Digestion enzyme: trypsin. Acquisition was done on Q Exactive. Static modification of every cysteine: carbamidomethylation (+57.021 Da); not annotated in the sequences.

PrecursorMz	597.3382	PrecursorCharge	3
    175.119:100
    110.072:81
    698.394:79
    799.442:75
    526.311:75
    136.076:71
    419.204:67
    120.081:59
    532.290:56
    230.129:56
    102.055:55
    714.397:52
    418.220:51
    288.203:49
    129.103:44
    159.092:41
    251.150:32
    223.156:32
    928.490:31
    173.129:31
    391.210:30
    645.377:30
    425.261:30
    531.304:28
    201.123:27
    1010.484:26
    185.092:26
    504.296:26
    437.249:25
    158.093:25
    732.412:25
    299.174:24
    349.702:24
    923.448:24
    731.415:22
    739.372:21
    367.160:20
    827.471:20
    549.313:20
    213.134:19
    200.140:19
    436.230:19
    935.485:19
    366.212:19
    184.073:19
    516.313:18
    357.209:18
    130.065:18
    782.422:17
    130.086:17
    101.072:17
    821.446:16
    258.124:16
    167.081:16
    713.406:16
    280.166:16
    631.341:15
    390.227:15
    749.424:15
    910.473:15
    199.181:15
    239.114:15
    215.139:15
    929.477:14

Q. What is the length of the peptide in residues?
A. Length: 16 residues.

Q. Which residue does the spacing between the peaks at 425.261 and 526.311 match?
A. For a gap of 101.050, the match is threonine (T), with residue mass 101.048.

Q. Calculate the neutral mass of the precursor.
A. 1788.993 Da, found by subtracting 1.00728 from the m/z and multiplying the difference by 3.

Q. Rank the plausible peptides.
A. QGIHIISLETTATHLR
Confidence in the match: very high

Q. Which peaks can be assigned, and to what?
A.
a1 101.07
imm. E 102.06
imm. H 110.07
a2 158.09
int(IS-CO) 173.13
y1 175.12
int(IS) 201.12
y3^2+ 213.13
int(IH-CO) 223.16
int(TH) 239.11
int(IH) 251.15
y2 288.20
b3 299.17
y6^2+ 349.70
b7-H2O^2+ 366.21
b4-H2O 418.22
b4-NH3 419.20
y3 425.26
b4 436.23
y4 526.31
b5-H2O 531.30
b5-NH3 532.29
b5 549.31
b6-NH3 645.38
y6 698.39
b7-H2O 731.42
b7-NH3 732.41
b7 749.42
y7-NH3 782.42
y7 799.44
y8-H2O 910.47
y8 928.49